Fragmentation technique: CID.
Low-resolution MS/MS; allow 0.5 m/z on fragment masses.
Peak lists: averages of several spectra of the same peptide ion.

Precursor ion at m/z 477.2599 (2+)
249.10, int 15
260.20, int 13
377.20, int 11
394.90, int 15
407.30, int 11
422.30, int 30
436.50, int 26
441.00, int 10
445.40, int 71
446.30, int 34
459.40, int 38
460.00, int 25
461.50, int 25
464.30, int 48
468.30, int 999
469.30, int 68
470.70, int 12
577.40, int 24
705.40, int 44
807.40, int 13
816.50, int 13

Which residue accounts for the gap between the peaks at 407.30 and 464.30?
The two peaks differ by 57.00; this matches glycine (G), residue mass 57.02.

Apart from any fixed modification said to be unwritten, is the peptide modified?
Reportable modification: yes; oxidation on M1.

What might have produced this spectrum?
#1 M(+15.99)TQLGFLK [very strong, 99%]

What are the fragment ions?
y2 (260.20), y3 (407.30), y4 (464.30), y5 (577.40), y6 (705.40), b2 (249.10), b3 (377.20), b7 (807.40), p-H2O++ (468.30)